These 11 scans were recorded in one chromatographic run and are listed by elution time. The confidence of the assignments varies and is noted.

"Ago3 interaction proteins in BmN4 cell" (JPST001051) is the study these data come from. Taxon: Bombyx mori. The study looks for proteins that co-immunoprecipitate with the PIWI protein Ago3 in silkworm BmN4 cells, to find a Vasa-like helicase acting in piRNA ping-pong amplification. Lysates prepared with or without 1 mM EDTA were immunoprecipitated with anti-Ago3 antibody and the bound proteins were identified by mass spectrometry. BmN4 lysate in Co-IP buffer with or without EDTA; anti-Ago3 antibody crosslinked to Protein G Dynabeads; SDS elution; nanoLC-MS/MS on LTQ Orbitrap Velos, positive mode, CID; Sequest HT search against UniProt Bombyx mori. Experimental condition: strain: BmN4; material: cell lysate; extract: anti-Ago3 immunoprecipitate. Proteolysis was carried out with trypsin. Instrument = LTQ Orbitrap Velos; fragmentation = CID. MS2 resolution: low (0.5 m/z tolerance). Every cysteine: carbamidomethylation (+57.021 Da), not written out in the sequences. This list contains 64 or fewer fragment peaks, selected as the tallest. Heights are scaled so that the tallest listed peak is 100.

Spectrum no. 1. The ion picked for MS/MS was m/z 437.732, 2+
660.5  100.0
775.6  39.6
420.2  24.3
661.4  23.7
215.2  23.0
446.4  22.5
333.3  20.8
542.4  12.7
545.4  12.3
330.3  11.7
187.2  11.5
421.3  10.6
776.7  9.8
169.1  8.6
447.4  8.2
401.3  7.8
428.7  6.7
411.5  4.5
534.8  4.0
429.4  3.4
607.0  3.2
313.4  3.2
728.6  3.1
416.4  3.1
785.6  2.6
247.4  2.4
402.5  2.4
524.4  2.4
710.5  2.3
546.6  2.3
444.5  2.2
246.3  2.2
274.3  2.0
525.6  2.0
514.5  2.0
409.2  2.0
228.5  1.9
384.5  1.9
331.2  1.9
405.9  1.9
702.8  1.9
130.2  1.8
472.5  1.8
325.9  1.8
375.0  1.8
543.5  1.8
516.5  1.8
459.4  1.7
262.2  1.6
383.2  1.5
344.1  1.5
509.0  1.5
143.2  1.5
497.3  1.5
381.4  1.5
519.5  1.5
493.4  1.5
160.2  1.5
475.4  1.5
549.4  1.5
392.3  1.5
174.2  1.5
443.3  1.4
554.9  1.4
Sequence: VDDVIGEK, probability 0.95
Formula: C37H63N9O15 | Share of listed intensity explained: 70% | Bonds covered: 6 of 7 | Protein: AD domain-containing protein (101742083, A0A8R1WEE5) | Precursor neutral mass: 873.449 Da
Marked peaks:
660.5  100.0 y6+
775.6  39.6 y7+
420.2  24.3 unassigned
661.4  23.7 y6+ iso1
215.2  23.0 b2+
446.4  22.5 y4+
333.3  20.8 y3+
542.4  12.7 b5+
545.4  12.3 y5+
330.3  11.7 b3+
187.2  11.5 a2+
421.3  10.6 unassigned
776.7  9.8 y7+ iso1
169.1  8.6 unassigned
447.4  8.2 y4+ iso1
401.3  7.8 a4+
428.7  6.7 unassigned
411.5  4.5 unassigned
534.8  4.0 unassigned
429.4  3.4 unassigned
607.0  3.2 unassigned
313.4  3.2 unassigned
728.6  3.1 b7+
416.4  3.1 unassigned
785.6  2.6 unassigned
247.4  2.4 unassigned
402.5  2.4 unassigned
524.4  2.4 b5-H2O+
710.5  2.3 b7-H2O+
546.6  2.3 y5+ iso1
444.5  2.2 unassigned
246.3  2.2 unassigned
274.3  2.0 unassigned
525.6  2.0 unassigned
514.5  2.0 unassigned
409.2  2.0 unassigned
228.5  1.9 unassigned
384.5  1.9 unassigned
331.2  1.9 unassigned
405.9  1.9 unassigned
702.8  1.9 unassigned
130.2  1.8 unassigned
472.5  1.8 unassigned
325.9  1.8 unassigned
375.0  1.8 unassigned
543.5  1.8 b5+ iso1
516.5  1.8 unassigned
459.4  1.7 unassigned
262.2  1.6 unassigned
383.2  1.5 unassigned
344.1  1.5 unassigned
509.0  1.5 unassigned
143.2  1.5 unassigned
497.3  1.5 unassigned
381.4  1.5 unassigned
519.5  1.5 unassigned
493.4  1.5 unassigned
160.2  1.5 unassigned
475.4  1.5 unassigned
549.4  1.5 unassigned
392.3  1.5 unassigned
174.2  1.5 unassigned
443.3  1.4 unassigned
554.9  1.4 unassigned

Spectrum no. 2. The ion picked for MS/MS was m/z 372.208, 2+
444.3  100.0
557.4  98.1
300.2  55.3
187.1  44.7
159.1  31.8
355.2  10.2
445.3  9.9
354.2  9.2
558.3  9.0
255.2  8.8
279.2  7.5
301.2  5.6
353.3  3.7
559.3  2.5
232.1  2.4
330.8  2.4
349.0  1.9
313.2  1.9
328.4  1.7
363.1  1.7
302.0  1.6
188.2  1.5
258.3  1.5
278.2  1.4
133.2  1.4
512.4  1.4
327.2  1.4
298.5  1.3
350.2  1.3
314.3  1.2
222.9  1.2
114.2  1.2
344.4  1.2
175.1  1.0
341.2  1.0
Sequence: SVLPDGR, probability 0.85
Formula: C31H54N10O11 | Share of listed intensity explained: 84% | Bonds covered: 3 of 6 | Precursor neutral mass: 742.401 Da
Marked peaks:
444.3  100.0 y4+
557.4  98.1 y5+
300.2  55.3 b3+
187.1  44.7 b2+
159.1  31.8 a2+
355.2  10.2 unassigned
445.3  9.9 y4+ iso1
354.2  9.2 unassigned
558.3  9.0 y5+ iso1
255.2  8.8 unassigned
279.2  7.5 y5++
301.2  5.6 unassigned
353.3  3.7 unassigned
559.3  2.5 unassigned
232.1  2.4 y2+
330.8  2.4 unassigned
349.0  1.9 unassigned
313.2  1.9 unassigned
328.4  1.7 unassigned
363.1  1.7 unassigned
302.0  1.6 unassigned
188.2  1.5 unassigned
258.3  1.5 unassigned
278.2  1.4 unassigned
133.2  1.4 unassigned
512.4  1.4 unassigned
327.2  1.4 unassigned
298.5  1.3 unassigned
350.2  1.3 unassigned
314.3  1.2 unassigned
222.9  1.2 unassigned
114.2  1.2 unassigned
344.4  1.2 unassigned
175.1  1.0 unassigned
341.2  1.0 unassigned

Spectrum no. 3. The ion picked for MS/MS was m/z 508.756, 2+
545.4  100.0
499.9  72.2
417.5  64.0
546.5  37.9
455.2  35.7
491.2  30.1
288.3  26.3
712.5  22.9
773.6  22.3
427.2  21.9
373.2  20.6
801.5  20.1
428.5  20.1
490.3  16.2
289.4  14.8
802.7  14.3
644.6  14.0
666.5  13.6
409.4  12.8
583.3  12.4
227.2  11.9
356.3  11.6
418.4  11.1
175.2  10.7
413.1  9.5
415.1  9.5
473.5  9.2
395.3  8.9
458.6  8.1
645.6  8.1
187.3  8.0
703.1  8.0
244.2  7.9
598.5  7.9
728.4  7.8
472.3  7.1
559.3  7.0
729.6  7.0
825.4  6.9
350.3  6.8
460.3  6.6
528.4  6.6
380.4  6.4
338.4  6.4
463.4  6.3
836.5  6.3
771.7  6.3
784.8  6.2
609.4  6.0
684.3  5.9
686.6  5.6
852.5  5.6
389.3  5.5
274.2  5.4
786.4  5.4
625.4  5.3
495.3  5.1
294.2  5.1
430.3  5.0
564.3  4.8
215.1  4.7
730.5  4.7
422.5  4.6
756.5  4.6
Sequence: QDEVQELR, probability 0.95
Formula: C41H69N13O17 | Share of listed intensity explained: 52% | Bonds covered: 6 of 7 | Precursor neutral mass: 1015.497 Da
Marked peaks:
545.4  100.0 y4+
499.9  72.2 p-H2O++
417.5  64.0 y3+
546.5  37.9 y4+ iso1
455.2  35.7 b4-NH3+
491.2  30.1 unassigned
288.3  26.3 y2+
712.5  22.9 unassigned
773.6  22.3 y6+
427.2  21.9 unassigned
373.2  20.6 b3+
801.5  20.1 unassigned
428.5  20.1 unassigned
490.3  16.2 unassigned
289.4  14.8 unassigned
802.7  14.3 unassigned
644.6  14.0 y5+
666.5  13.6 unassigned
409.4  12.8 unassigned
583.3  12.4 b5-NH3+
227.2  11.9 b2-NH3+
356.3  11.6 unassigned
418.4  11.1 y3+ iso1
175.2  10.7 y1+
413.1  9.5 unassigned
415.1  9.5 unassigned
473.5  9.2 unassigned
395.3  8.9 unassigned
458.6  8.1 unassigned
645.6  8.1 unassigned
187.3  8.0 unassigned
703.1  8.0 unassigned
244.2  7.9 b2+
598.5  7.9 unassigned
728.4  7.8 unassigned
472.3  7.1 b4+
559.3  7.0 unassigned
729.6  7.0 unassigned
825.4  6.9 b7-NH3+
350.3  6.8 unassigned
460.3  6.6 unassigned
528.4  6.6 y4-NH3+
380.4  6.4 unassigned
338.4  6.4 unassigned
463.4  6.3 unassigned
836.5  6.3 unassigned
771.7  6.3 unassigned
784.8  6.2 unassigned
609.4  6.0 unassigned
684.3  5.9 unassigned
686.6  5.6 unassigned
852.5  5.6 unassigned
389.3  5.5 unassigned
274.2  5.4 unassigned
786.4  5.4 unassigned
625.4  5.3 unassigned
495.3  5.1 unassigned
294.2  5.1 unassigned
430.3  5.0 unassigned
564.3  4.8 unassigned
215.1  4.7 unassigned
730.5  4.7 unassigned
422.5  4.6 unassigned
756.5  4.6 y6-NH3+

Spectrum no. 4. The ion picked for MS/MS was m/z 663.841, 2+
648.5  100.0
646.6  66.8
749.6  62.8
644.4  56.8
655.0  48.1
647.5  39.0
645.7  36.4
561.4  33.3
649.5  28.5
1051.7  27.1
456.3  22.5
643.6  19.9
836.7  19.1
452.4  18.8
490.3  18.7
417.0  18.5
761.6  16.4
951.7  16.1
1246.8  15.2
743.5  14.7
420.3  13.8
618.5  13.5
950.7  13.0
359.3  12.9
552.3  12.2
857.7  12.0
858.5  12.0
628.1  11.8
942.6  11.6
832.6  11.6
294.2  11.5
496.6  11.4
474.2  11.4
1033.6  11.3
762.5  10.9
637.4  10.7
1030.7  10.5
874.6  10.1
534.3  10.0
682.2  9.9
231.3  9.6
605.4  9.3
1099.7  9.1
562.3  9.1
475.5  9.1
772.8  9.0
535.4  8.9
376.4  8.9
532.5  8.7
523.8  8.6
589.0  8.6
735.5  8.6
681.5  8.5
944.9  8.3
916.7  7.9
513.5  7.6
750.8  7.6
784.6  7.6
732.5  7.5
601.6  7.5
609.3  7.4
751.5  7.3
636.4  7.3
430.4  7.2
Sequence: QFTNSTPVGTFK, probability 0.98
Formula: C60H91N15O19 | Share of listed intensity explained: 36% | Bonds covered: 7 of 11 | Protein: Glutamate-rich WD repeat-containing protein 1 (101746075, A0A8R2ASG4) | Precursor neutral mass: 1325.667 Da
Marked peaks:
648.5  100.0 y6+
646.6  66.8 unassigned
749.6  62.8 y7+
644.4  56.8 unassigned
655.0  48.1 p-H2O++
647.5  39.0 unassigned
645.7  36.4 unassigned
561.4  33.3 b5-NH3+
649.5  28.5 y6+ iso1
1051.7  27.1 y10+
456.3  22.5 unassigned
643.6  19.9 unassigned
836.7  19.1 y8+
452.4  18.8 y4+
490.3  18.7 unassigned
417.0  18.5 unassigned
761.6  16.4 unassigned
951.7  16.1 unassigned
1246.8  15.2 unassigned
743.5  14.7 unassigned
420.3  13.8 unassigned
618.5  13.5 unassigned
950.7  13.0 y9+
359.3  12.9 b3-H2O+
552.3  12.2 unassigned
857.7  12.0 unassigned
858.5  12.0 unassigned
628.1  11.8 unassigned
942.6  11.6 unassigned
832.6  11.6 unassigned
294.2  11.5 y2+
496.6  11.4 unassigned
474.2  11.4 unassigned
1033.6  11.3 b10+
762.5  10.9 unassigned
637.4  10.7 unassigned
1030.7  10.5 unassigned
874.6  10.1 unassigned
534.3  10.0 unassigned
682.2  9.9 unassigned
231.3  9.6 unassigned
605.4  9.3 unassigned
1099.7  9.1 unassigned
562.3  9.1 b5-NH3+ iso1
475.5  9.1 unassigned
772.8  9.0 unassigned
535.4  8.9 unassigned
376.4  8.9 unassigned
532.5  8.7 unassigned
523.8  8.6 unassigned
589.0  8.6 unassigned
735.5  8.6 unassigned
681.5  8.5 unassigned
944.9  8.3 unassigned
916.7  7.9 unassigned
513.5  7.6 unassigned
750.8  7.6 unassigned
784.6  7.6 unassigned
732.5  7.5 y7-NH3+
601.6  7.5 unassigned
609.3  7.4 unassigned
751.5  7.3 unassigned
636.4  7.3 unassigned
430.4  7.2 unassigned

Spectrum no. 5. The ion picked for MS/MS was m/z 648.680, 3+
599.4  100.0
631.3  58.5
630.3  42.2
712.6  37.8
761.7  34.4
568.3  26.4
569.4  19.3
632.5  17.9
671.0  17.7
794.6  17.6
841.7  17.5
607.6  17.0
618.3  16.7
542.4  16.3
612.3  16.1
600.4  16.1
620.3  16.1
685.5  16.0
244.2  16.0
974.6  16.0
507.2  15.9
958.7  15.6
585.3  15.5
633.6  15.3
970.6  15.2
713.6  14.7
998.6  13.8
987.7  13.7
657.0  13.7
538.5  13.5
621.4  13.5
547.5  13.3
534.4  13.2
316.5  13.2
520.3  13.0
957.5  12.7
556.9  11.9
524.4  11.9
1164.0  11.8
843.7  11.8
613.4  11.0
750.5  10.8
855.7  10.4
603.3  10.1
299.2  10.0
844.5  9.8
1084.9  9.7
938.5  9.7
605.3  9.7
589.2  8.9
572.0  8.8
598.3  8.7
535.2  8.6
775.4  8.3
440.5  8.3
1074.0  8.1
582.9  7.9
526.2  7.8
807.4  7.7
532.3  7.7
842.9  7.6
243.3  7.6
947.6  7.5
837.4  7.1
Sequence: QEVNDKFIEELGNIAPK, probability 0.90
Formula: C86H138N22O29 | Share of listed intensity explained: 28% | Bonds covered: 6 of 16 | Protein: RING finger protein 17 (A0A8R2AQT8) | Precursor neutral mass: 1943.018 Da
Marked peaks:
599.4  100.0 y6+
631.3  58.5 unassigned
630.3  42.2 unassigned
712.6  37.8 y7+
761.7  34.4 unassigned
568.3  26.4 b5-H2O+
569.4  19.3 unassigned
632.5  17.9 unassigned
671.0  17.7 unassigned
794.6  17.6 y14++
841.7  17.5 unassigned
607.6  17.0 unassigned
618.3  16.7 unassigned
542.4  16.3 y5+
612.3  16.1 unassigned
600.4  16.1 y6+ iso1
620.3  16.1 unassigned
685.5  16.0 unassigned
244.2  16.0 y2+
974.6  16.0 b8+
507.2  15.9 unassigned
958.7  15.6 unassigned
585.3  15.5 unassigned
633.6  15.3 unassigned
970.6  15.2 y9+
713.6  14.7 y7+ iso1
998.6  13.8 unassigned
987.7  13.7 unassigned
657.0  13.7 unassigned
538.5  13.5 unassigned
621.4  13.5 unassigned
547.5  13.3 unassigned
534.4  13.2 unassigned
316.5  13.2 unassigned
520.3  13.0 unassigned
957.5  12.7 unassigned
556.9  11.9 unassigned
524.4  11.9 y5-H2O+
1164.0  11.8 unassigned
843.7  11.8 unassigned
613.4  11.0 unassigned
750.5  10.8 unassigned
855.7  10.4 unassigned
603.3  10.1 unassigned
299.2  10.0 unassigned
844.5  9.8 unassigned
1084.9  9.7 unassigned
938.5  9.7 unassigned
605.3  9.7 unassigned
589.2  8.9 unassigned
572.0  8.8 unassigned
598.3  8.7 unassigned
535.2  8.6 unassigned
775.4  8.3 unassigned
440.5  8.3 unassigned
1074.0  8.1 unassigned
582.9  7.9 unassigned
526.2  7.8 unassigned
807.4  7.7 unassigned
532.3  7.7 unassigned
842.9  7.6 unassigned
243.3  7.6 unassigned
947.6  7.5 unassigned
837.4  7.1 unassigned

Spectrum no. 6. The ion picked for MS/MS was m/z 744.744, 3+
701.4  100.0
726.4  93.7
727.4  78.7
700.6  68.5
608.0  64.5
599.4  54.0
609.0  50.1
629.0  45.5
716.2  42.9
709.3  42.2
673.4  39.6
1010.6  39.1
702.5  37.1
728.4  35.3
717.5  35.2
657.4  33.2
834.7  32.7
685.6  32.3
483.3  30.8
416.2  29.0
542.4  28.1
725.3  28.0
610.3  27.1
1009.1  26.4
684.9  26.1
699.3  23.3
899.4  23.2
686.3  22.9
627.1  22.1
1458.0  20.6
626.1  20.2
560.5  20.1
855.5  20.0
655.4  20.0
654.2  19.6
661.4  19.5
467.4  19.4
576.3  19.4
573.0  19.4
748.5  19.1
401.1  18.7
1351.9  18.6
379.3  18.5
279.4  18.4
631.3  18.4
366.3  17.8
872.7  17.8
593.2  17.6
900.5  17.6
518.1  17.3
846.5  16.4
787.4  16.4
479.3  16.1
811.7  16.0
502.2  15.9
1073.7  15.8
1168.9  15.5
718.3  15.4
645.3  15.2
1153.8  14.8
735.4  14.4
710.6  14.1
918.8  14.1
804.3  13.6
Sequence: no confident match
Precursor neutral mass: 2231.210 Da

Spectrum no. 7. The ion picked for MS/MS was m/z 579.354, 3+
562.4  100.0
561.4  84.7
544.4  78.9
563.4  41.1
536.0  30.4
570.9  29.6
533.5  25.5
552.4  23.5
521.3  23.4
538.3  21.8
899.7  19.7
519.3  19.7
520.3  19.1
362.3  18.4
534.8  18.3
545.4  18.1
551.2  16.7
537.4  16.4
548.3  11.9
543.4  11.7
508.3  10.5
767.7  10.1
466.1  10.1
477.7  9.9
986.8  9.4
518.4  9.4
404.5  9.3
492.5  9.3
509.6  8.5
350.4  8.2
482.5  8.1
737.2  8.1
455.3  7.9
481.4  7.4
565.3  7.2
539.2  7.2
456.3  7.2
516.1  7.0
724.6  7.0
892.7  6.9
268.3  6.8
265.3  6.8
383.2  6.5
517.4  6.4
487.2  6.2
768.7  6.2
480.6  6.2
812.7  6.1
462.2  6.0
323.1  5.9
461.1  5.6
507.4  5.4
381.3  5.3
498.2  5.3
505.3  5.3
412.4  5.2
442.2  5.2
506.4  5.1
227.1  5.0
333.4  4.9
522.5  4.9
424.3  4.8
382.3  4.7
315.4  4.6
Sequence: none found
Precursor neutral mass: 1735.040 Da

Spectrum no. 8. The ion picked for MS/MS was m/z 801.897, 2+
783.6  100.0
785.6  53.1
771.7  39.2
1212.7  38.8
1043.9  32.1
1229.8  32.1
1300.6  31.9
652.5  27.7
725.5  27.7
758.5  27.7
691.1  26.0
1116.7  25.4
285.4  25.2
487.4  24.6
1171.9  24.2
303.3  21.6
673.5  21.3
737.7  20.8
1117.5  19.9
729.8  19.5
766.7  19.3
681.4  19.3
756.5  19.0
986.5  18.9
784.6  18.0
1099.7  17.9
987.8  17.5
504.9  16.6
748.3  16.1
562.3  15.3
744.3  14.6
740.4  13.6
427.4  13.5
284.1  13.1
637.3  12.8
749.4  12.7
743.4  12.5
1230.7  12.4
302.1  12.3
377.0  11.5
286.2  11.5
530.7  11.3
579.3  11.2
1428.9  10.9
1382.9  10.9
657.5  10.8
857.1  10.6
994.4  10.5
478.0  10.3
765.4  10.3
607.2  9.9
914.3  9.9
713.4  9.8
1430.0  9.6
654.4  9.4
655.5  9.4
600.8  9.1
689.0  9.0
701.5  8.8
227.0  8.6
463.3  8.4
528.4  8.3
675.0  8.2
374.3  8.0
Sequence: DMNAEEALELLAGAR, probability 0.80
Precursor neutral mass: 1601.779 Da
Marked peaks:
783.6  100.0 unassigned
785.6  53.1 unassigned
771.7  39.2 unassigned
1212.7  38.8 b11-NH3+
1043.9  32.1 unassigned
1229.8  32.1 b11+
1300.6  31.9 b12+
652.5  27.7 unassigned
725.5  27.7 unassigned
758.5  27.7 unassigned
691.1  26.0 unassigned
1116.7  25.4 b10+
285.4  25.2 y3-H2O+
487.4  24.6 y5+
1171.9  24.2 y11+
303.3  21.6 y3+
673.5  21.3 b6-NH3+
737.7  20.8 unassigned
1117.5  19.9 unassigned
729.8  19.5 y7+
766.7  19.3 unassigned
681.4  19.3 unassigned
756.5  19.0 unassigned
986.5  18.9 b9-NH3+
784.6  18.0 unassigned
1099.7  17.9 b10-NH3+
987.8  17.5 unassigned
504.9  16.6 unassigned
748.3  16.1 unassigned
562.3  15.3 unassigned
744.3  14.6 unassigned
740.4  13.6 unassigned
427.4  13.5 unassigned
284.1  13.1 unassigned
637.3  12.8 unassigned
749.4  12.7 unassigned
743.4  12.5 b7-H2O+
1230.7  12.4 b11+ iso1
302.1  12.3 unassigned
377.0  11.5 unassigned
286.2  11.5 unassigned
530.7  11.3 unassigned
579.3  11.2 unassigned
1428.9  10.9 b14+
1382.9  10.9 unassigned
657.5  10.8 unassigned
857.1  10.6 unassigned
994.4  10.5 unassigned
478.0  10.3 unassigned
765.4  10.3 unassigned
607.2  9.9 unassigned
914.3  9.9 unassigned
713.4  9.8 unassigned
1430.0  9.6 b14+ iso1
654.4  9.4 unassigned
655.5  9.4 unassigned
600.8  9.1 unassigned
689.0  9.0 unassigned
701.5  8.8 unassigned
227.0  8.6 unassigned
463.3  8.4 unassigned
528.4  8.3 unassigned
675.0  8.2 unassigned
374.3  8.0 y4+

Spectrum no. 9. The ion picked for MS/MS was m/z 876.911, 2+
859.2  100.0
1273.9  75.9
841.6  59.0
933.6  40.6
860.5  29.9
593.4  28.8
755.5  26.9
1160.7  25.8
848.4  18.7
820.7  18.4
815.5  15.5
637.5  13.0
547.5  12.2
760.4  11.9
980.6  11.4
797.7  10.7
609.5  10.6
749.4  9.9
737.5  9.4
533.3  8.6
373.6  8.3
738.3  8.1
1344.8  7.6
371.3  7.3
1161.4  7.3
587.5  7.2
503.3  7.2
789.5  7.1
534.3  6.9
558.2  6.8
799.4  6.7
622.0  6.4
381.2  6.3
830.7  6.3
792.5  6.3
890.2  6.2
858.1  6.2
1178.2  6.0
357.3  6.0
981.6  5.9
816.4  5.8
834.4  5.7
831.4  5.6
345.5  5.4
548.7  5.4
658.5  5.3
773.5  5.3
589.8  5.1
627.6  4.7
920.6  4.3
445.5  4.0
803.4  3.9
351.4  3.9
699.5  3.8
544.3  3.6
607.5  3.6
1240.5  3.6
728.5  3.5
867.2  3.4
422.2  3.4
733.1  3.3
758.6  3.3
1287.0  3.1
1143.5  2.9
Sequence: ESVSQEICNLLADQF, probability 0.50
Precursor neutral mass: 1751.807 Da
Marked peaks:
859.2  100.0 unassigned
1273.9  75.9 b11+
841.6  59.0 unassigned
933.6  40.6 b8+
860.5  29.9 unassigned
593.4  28.8 y5+
755.5  26.9 b7-H2O+
1160.7  25.8 b10+
848.4  18.7 unassigned
820.7  18.4 y7+
815.5  15.5 unassigned
637.5  13.0 unassigned
547.5  12.2 unassigned
760.4  11.9 unassigned
980.6  11.4 y8+
797.7  10.7 unassigned
609.5  10.6 unassigned
749.4  9.9 unassigned
737.5  9.4 unassigned
533.3  8.6 unassigned
373.6  8.3 unassigned
738.3  8.1 unassigned
1344.8  7.6 b12+
371.3  7.3 unassigned
1161.4  7.3 unassigned
587.5  7.2 unassigned
503.3  7.2 unassigned
789.5  7.1 unassigned
534.3  6.9 unassigned
558.2  6.8 unassigned
799.4  6.7 unassigned
622.0  6.4 unassigned
381.2  6.3 unassigned
830.7  6.3 unassigned
792.5  6.3 unassigned
890.2  6.2 unassigned
858.1  6.2 unassigned
1178.2  6.0 unassigned
357.3  6.0 unassigned
981.6  5.9 y8+ iso1
816.4  5.8 unassigned
834.4  5.7 unassigned
831.4  5.6 unassigned
345.5  5.4 unassigned
548.7  5.4 unassigned
658.5  5.3 unassigned
773.5  5.3 b7+
589.8  5.1 unassigned
627.6  4.7 unassigned
920.6  4.3 unassigned
445.5  4.0 unassigned
803.4  3.9 unassigned
351.4  3.9 unassigned
699.5  3.8 unassigned
544.3  3.6 unassigned
607.5  3.6 unassigned
1240.5  3.6 unassigned
728.5  3.5 unassigned
867.2  3.4 unassigned
422.2  3.4 unassigned
733.1  3.3 unassigned
758.6  3.3 unassigned
1287.0  3.1 unassigned
1143.5  2.9 unassigned

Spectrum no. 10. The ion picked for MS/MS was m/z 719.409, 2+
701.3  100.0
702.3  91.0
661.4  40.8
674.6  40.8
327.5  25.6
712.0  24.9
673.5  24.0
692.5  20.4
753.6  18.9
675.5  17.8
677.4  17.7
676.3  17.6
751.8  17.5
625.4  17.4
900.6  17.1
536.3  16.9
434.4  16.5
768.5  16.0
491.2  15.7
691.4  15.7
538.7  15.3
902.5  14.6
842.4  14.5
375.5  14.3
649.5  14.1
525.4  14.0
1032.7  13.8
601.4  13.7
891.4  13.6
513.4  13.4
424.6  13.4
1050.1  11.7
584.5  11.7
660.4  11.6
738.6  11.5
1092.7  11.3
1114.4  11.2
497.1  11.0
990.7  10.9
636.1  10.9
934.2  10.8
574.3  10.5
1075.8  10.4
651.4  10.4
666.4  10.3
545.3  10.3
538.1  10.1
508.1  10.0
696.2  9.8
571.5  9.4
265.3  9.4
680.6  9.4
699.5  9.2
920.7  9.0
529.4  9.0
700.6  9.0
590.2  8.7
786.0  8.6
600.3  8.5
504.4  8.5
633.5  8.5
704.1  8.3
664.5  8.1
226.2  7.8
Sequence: no peptide assigned
Precursor neutral mass: 1436.803 Da

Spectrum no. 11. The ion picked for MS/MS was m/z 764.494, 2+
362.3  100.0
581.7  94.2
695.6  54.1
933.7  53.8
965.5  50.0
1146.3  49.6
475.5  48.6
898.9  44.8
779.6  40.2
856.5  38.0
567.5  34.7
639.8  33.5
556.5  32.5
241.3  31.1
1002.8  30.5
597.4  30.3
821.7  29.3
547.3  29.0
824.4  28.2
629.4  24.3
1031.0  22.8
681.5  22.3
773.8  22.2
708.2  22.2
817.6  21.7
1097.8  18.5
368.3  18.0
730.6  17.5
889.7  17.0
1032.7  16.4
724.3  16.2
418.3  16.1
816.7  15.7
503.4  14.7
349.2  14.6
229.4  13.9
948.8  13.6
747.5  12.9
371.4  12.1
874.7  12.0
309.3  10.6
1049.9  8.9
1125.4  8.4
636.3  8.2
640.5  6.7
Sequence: unidentified
Precursor neutral mass: 1526.973 Da